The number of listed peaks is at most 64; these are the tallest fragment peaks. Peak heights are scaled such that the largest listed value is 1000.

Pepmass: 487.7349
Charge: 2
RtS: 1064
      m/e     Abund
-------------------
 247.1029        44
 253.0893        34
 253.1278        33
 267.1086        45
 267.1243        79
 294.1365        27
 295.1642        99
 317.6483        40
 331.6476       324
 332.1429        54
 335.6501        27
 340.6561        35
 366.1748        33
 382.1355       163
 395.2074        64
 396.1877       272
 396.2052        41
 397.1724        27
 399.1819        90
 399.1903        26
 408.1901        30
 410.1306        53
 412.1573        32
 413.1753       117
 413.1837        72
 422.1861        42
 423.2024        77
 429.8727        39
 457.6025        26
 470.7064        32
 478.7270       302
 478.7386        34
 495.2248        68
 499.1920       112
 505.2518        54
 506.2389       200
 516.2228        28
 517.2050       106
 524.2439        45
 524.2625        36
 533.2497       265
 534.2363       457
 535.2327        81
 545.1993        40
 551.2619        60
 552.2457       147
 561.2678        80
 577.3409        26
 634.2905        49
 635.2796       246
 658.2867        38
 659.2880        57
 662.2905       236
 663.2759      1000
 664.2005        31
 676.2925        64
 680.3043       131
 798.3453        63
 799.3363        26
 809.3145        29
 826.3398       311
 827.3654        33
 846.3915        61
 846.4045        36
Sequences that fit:
1. QGIDHEYL | 99%
Mods: none | Elemental formula: C43H63N11O15 | Theoretical neutral mass: 973.4505 Da | Precursor mass error: +4.9 ppm | Bonds covered: 6 of 7 | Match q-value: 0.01 | Protein: Peroxisomal sarcosine oxidase (Pipox, Q9D826) | Location: 113-120 | Taxon: Mus musculus | Measured neutral mass: 973.455 Da | Residues the ladder does not order: G2-I3
Annotation:
267.11	int(HE)
267.12	b5-H2O²⁺
295.16	y2
331.65	b6-H2O²⁺
332.14	b6-NH3²⁺
340.66	b6²⁺
382.14	int(DHE)
396.19	b4-H2O
397.17	b4-NH3
413.18	b7-H2O²⁺
422.19	b7²⁺
423.20	int(GIDH)
478.73	p-H2O²⁺
495.22	int(IDHE)
533.25	b5-H2O
534.24	b5-NH3
545.20	int(DHEY)
551.26	b5
561.27	y4
658.29	y5-H2O
662.29	b6-H2O
663.28	b6-NH3
676.29	y5
680.30	b6
826.34	b7-NH3
846.40	y7

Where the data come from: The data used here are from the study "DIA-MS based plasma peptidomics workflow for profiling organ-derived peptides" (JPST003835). Sample origin: Mus musculus. Experimental condition: material: plasma; extract: endogenous peptide extract. Measurement was carried out with no protease digestion. The experiment used timsTOF HT as its mass spectrometer.